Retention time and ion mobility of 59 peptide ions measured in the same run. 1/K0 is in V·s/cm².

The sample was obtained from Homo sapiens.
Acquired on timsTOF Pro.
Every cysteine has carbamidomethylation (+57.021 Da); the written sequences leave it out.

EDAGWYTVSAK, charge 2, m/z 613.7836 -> 1/K0 0.914, RT 43.7 min
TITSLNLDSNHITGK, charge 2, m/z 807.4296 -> 1/K0 1.054, RT 46.8 min
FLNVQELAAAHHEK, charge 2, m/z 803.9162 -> 1/K0 1.092, RT 43.3 min
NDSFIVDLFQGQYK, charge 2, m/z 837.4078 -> 1/K0 1.069, RT 90.4 min
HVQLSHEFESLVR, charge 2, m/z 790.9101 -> 1/K0 1.075, RT 48.1 min
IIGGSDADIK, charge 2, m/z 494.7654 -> 1/K0 0.825, RT 30.9 min
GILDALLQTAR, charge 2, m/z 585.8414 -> 1/K0 0.925, RT 88.9 min
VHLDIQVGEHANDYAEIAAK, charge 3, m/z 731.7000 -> 1/K0 0.981, RT 55.1 min
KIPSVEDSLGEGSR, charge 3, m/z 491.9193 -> 1/K0 0.776, RT 39.3 min
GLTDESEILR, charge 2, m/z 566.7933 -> 1/K0 0.882, RT 49.5 min
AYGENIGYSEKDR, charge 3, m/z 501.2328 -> 1/K0 0.825, RT 27.6 min
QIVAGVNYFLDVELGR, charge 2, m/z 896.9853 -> 1/K0 1.113, RT 92.0 min
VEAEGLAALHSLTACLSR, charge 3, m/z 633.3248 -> 1/K0 0.857, RT 75.8 min
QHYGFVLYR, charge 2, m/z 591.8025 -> 1/K0 0.925, RT 44.7 min
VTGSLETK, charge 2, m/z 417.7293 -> 1/K0 0.764, RT 13.6 min
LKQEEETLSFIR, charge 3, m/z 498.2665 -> 1/K0 0.795, RT 48.6 min
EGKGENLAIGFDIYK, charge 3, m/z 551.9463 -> 1/K0 0.800, RT 61.6 min
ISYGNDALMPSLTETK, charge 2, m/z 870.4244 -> 1/K0 1.096, RT 64.1 min
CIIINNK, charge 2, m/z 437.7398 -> 1/K0 0.795, RT 26.3 min
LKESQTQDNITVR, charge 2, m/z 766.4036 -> 1/K0 1.013, RT 25.1 min
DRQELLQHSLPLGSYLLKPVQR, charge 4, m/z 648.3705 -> 1/K0 0.959, RT 70.7 min
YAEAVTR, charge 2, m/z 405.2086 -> 1/K0 0.762, RT 17.4 min
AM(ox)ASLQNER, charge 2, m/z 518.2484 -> 1/K0 0.848, RT 29.2 min
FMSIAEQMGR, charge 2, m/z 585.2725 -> 1/K0 0.891, RT 50.5 min
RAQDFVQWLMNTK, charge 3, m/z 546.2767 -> 1/K0 0.828, RT 78.0 min
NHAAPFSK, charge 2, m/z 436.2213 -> 1/K0 0.793, RT 4.0 min
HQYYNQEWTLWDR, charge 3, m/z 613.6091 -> 1/K0 0.874, RT 59.7 min
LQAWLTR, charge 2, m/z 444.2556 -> 1/K0 0.802, RT 44.1 min
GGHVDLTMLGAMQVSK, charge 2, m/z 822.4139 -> 1/K0 1.058, RT 61.3 min
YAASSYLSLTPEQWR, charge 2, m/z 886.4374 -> 1/K0 1.090, RT 72.6 min
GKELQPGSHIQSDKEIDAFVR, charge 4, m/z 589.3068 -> 1/K0 0.931, RT 43.0 min
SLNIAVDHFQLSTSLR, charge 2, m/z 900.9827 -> 1/K0 1.146, RT 70.2 min
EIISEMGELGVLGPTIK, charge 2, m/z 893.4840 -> 1/K0 1.117, RT 85.4 min
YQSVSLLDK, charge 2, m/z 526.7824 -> 1/K0 0.864, RT 42.4 min
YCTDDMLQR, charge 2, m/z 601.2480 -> 1/K0 0.900, RT 36.9 min
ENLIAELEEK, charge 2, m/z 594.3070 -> 1/K0 0.917, RT 63.7 min
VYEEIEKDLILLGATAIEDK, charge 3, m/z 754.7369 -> 1/K0 0.911, RT 101.4 min
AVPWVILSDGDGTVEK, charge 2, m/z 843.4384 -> 1/K0 1.120, RT 76.0 min
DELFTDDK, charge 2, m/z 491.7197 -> 1/K0 0.827, RT 37.0 min
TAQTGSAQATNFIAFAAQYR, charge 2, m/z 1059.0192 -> 1/K0 1.199, RT 75.6 min
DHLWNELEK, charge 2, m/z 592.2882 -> 1/K0 0.932, RT 44.8 min
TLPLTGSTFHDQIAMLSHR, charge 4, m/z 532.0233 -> 1/K0 0.837, RT 65.8 min
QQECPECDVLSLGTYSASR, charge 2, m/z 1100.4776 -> 1/K0 1.193, RT 63.4 min
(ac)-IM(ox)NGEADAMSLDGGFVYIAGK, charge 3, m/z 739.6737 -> 1/K0 0.910, RT 73.0 min
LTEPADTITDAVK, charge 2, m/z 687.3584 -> 1/K0 0.989, RT 51.1 min
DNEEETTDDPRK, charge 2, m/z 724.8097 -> 1/K0 0.956, RT 14.1 min
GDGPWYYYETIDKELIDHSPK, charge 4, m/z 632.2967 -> 1/K0 0.869, RT 83.8 min
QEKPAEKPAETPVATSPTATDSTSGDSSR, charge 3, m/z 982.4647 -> 1/K0 0.997, RT 28.0 min
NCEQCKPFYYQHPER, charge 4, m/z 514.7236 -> 1/K0 0.812, RT 27.2 min
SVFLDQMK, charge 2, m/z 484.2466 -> 1/K0 0.817, RT 47.0 min
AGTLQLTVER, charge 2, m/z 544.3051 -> 1/K0 0.857, RT 42.3 min
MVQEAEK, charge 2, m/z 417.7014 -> 1/K0 0.770, RT 2.2 min
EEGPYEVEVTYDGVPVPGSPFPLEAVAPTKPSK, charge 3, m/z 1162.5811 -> 1/K0 1.088, RT 89.3 min
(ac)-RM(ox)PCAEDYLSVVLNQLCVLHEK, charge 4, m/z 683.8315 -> 1/K0 0.912, RT 93.3 min
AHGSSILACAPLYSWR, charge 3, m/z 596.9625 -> 1/K0 0.825, RT 65.9 min
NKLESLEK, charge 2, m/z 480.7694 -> 1/K0 0.808, RT 17.9 min
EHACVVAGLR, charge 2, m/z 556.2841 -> 1/K0 0.855, RT 27.0 min
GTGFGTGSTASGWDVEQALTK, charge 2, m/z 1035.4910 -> 1/K0 1.180, RT 69.8 min
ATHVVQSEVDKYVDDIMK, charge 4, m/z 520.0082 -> 1/K0 0.847, RT 61.7 min